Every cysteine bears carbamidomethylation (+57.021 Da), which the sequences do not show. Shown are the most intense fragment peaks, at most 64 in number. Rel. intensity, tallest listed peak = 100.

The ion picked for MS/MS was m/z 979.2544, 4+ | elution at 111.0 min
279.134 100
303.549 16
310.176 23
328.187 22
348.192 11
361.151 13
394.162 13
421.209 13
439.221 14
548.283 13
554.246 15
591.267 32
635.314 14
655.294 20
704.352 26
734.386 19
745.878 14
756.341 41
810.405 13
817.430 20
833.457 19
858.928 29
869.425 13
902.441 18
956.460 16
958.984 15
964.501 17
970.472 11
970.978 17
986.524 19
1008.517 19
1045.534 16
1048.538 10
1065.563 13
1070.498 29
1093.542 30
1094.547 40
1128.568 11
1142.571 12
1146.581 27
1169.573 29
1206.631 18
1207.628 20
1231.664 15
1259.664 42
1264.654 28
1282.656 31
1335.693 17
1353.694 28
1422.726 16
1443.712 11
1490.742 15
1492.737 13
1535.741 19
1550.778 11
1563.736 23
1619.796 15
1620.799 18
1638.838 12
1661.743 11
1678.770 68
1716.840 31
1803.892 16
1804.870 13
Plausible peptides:
1. VEVFTTRPDTIYGASFLVLSPEHALVNSITTDEYK with an M+1 precursor - highly likely
Modifications: none | Elemental formula: C178H274N42O57 | Calculated monoisotopic mass: 3911.9833 Da | Share of listed intensity explained: 55% | Cleavages seen: 24 of 34 | Precursor neutral mass: 3912.988 Da (M+1 peak) | Order taken from the database: V1-V3, F4-R7, P8-D9, G13-A14, S15-L17, Y34-K35
Peak annotations: [(310.176, "y2+"), (439.221, "y3+"), (554.246, "y4+"), (655.294, "y5+"), (756.341, "y6+"), (869.425, "y7+"), (956.460, "y8+"), (1070.498, "y9+"), (1169.573, "y10+"), (1282.656, "y11+"), (1353.694, "y12+"), (1490.742, "y13+"), (745.878, "y13++"), (1619.796, "y14+"), (810.405, "y14++"), (1716.840, "y15+"), (858.928, "y15++"), (1803.892, "y16+"), (902.441, "y16++"), (958.984, "y17++"), (1008.517, "y18++"), (328.187, "b3+"), (833.457, "b7+"), (1045.534, "b9+"), (1146.581, "b10+"), (1259.664, "b11+"), (1422.726, "b12+"), (1550.778, "b14+"), (986.524, "b27+++"), (421.209, "y3-H2O+"), (1264.654, "y11-H2O+"), (1335.693, "y12-H2O+"), (1128.568, "b10-H2O+"), (1620.799, "b15-NH3+"), (1231.664, "a11+"), (348.192, "internal VFT"), (548.283, "internal PEHAL")]

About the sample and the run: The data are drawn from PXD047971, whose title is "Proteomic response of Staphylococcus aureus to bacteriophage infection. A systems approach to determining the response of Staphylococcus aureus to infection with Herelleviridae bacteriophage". This one is from Staphylococcus aureus. Cells were lysed with lysostaphin and deoxycholate, reduced with TCEP, alkylated with chloroacetamide, precipitated with chloroform-methanol, digested with trypsin and desalted on C18. Analysis was by nanoLC reversed-phase C18 on a Q Exactive HF-X with nano-ESI. The sample: strain: SA191REV (sequence type 239); material: cells; medium: LB. Protein cleavage by trypsin.